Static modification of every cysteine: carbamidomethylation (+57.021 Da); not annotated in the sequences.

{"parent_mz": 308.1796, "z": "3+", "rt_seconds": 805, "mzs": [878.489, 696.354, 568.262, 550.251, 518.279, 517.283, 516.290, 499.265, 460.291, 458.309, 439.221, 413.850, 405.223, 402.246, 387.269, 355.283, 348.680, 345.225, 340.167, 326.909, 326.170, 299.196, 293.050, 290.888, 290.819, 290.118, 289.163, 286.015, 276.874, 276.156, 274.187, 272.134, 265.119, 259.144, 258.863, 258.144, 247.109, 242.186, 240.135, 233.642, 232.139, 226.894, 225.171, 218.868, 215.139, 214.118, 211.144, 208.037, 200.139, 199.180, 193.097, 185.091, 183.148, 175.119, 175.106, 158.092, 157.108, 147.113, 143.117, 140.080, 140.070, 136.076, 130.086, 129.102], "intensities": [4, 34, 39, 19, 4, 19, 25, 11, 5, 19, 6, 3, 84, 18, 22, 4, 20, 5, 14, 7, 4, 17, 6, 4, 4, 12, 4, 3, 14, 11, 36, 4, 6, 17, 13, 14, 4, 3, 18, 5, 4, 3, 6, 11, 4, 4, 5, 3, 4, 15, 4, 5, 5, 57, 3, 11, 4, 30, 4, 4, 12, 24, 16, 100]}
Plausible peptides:
- IIKEYEK [firm]
Mods: none | Formula: C43H71N9O13 | Theoretical neutral mass: 921.5171 Da | Precursor mass error: -0.2 ppm | Source protein: V-type proton ATPase subunit E (vatE, O00780) | Precursor neutral mass: 921.517 Da | Order taken from the database: none
Matched peaks: {"129.102": "y1-H2O", "405.223": "y6 2+", "568.262": "y4", "696.354": "y5", "147.113": "y1", "136.076": "Imm-Y", "348.680": "y5 2+", "550.251": "y4-H2O", "130.086": "y1-NH3", "199.180": "a2", "258.144": "y2-H2O", "340.167": "y5-NH3 2+", "276.156": "y2", "439.221": "y3"}

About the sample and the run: organism=Dictyostelium discoideum. Sample details: strain: AX3; genotype: wild type; treatment: immunoprecipitation with anti-O-Ser-fucose antibody; extract: anti-FOS immunoprecipitate. The enzyme used for digestion was trypsin. Tandem mass spectra were obtained on Q Exactive Plus by means of HCD fragmentation.